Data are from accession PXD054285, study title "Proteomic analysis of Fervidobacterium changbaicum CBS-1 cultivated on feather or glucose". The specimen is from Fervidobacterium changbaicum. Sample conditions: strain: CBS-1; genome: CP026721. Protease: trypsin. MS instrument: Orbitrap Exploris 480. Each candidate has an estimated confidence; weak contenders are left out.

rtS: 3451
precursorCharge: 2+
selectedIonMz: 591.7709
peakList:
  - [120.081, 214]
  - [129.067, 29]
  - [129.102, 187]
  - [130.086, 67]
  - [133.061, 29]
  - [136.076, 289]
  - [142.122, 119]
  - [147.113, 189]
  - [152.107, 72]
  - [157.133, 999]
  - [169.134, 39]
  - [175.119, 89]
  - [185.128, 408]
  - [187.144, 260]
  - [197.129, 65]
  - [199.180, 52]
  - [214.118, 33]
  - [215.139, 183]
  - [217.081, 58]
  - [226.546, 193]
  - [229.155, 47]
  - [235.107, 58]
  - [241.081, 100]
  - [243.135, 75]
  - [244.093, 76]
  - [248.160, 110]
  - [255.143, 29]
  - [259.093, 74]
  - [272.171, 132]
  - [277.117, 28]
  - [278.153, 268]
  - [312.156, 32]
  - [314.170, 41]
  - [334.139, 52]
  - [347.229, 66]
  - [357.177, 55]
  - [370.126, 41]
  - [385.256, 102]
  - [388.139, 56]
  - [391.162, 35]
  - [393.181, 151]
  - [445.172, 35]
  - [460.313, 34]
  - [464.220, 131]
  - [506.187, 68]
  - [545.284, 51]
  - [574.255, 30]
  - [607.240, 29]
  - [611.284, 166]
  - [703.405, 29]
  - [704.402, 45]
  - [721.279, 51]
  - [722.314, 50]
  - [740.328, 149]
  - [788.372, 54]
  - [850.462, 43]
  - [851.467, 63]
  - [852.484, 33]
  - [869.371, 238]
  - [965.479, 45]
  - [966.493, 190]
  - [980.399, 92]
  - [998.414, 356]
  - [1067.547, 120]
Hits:
  ALEEEFADMK (confidence 99%)
Monoisotopic mass: 1181.5274 Da
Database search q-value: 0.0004
Protein: PLP-dependent aminotransferase family protein (CBS1_01045, A0ABX5QUP2)
Location: 316-325
Organism: Fervidobacterium changbaicum
Measured neutral mass: 1181.527 Da
Order not fixed by the main ion series: A1-L2
Annotation:
imm. F	120.081
y1-H2O+	129.102
y1-NH3+	130.086
y1+	147.113
a2+	157.133
b2+	185.128
LE-CO internal	215.139
EE-H2O internal	241.081
LE internal	243.135
EE internal	259.093
EF internal	277.117
y2+	278.153
b3+	314.170
FAD internal	334.139
y3+	393.181
y4+	464.220
y5+	611.284
y6-H2O+	722.314
y6+	740.328
y7+	869.371
y8-H2O+	980.399
y8+	998.414